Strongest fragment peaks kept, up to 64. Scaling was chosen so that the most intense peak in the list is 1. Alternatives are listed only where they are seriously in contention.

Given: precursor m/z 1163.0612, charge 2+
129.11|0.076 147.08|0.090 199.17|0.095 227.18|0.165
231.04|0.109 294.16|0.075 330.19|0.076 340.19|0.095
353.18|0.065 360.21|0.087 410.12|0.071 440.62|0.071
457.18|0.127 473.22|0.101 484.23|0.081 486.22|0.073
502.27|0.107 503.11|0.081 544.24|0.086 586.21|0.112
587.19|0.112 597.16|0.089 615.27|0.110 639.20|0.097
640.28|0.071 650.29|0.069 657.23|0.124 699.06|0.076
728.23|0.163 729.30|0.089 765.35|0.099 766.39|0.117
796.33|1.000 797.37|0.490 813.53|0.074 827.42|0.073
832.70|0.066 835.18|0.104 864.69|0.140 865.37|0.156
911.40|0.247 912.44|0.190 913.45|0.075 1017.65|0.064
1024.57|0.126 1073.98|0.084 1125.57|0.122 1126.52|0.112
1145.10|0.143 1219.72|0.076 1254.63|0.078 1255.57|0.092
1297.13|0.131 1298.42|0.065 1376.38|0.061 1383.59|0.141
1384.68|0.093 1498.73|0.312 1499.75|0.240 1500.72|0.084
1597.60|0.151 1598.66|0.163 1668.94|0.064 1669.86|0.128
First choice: LLTEEAAVDEETLDPNQYFK
Conf.: 99%
Lower-ranked matches: none
Formula: C103H157N23O38 | Share of listed intensity explained: 55% | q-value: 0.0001 | Protein: Lysine--tRNA ligase (kars1.L, Q801R2) | Residues: 72-91 | Organism: Xenopus laevis
Assignments: 147.08 = y1, 294.16 = y2, 699.06 = y5, 796.33 = y6, 911.40 = y7, 1024.57 = y8, 1125.57 = y9, 1254.63 = y10, 1383.59 = y11, 1498.73 = y12, 1597.60 = y13, 1668.94 = y14, 835.18 = y14++, 227.18 = b2, 586.21 = b5, 657.23 = b6, 728.23 = b7, 827.42 = b8, 129.11 = y1-H2O, 639.20 = b6-H2O, 199.17 = a2, 457.18 = y3 or b4, 729.30 = b7 isotope, 797.37 = y6 isotope, 1384.68 = y11 isotope, 1499.75 = y12 isotope

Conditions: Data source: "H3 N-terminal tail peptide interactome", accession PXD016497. Sampled organism(s): Xenopus laevis. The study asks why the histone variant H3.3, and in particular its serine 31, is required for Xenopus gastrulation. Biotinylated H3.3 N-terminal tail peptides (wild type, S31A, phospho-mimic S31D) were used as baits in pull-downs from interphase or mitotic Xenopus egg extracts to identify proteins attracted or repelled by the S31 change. Conditions of this sample: material: egg extract; extract: biotinylated H3.3 N-terminal tail peptide pull-down, streptavidin beads. The proteins were cleaved with trypsin. How were the spectra acquired? On Orbitrap Fusion, using HCD. Expect fragment mass errors of up to 0.5 m/z.